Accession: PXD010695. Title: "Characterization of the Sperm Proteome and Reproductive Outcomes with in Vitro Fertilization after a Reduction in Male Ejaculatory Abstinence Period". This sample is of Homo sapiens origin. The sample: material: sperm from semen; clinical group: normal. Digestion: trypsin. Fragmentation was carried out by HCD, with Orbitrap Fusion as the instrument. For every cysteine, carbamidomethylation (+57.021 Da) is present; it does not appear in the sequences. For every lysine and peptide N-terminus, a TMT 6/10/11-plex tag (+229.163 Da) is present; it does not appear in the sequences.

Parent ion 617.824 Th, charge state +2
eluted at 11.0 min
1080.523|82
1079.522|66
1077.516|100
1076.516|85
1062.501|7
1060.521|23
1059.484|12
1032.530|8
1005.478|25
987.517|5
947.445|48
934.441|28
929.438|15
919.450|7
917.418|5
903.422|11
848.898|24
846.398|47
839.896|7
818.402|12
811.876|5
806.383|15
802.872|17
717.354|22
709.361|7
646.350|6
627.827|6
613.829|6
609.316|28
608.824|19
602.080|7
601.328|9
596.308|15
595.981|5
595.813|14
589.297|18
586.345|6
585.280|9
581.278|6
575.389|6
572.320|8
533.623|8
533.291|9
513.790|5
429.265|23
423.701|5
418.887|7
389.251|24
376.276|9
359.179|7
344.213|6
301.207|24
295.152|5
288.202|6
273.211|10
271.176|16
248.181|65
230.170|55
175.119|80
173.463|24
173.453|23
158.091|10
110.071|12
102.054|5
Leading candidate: AQCQETIR [99%]
Modified residues: only the fixed ones; Backbone bonds with an ion: 7 of 7; Neutral mass: 1233.633 Da
Ion assignments: immonium E (102.054), y1-NH3 (158.091), y1 (175.119), tag ion (230.170), y2-NH3 (271.176), a1 (273.211), y2 (288.202), b1 (301.207), y3 (389.251), b2 (429.265), b3 (589.297), p-H2O++ (608.824), p-NH3++ (609.316), y5 (646.350), b4 (717.354), y6 (806.383), a5 (818.402), b5 (846.398), y7-NH3 (917.418), a6 (919.450), b6-H2O (929.438), y7 (934.441), b6 (947.445), a7 (1032.530), b7 (1060.521)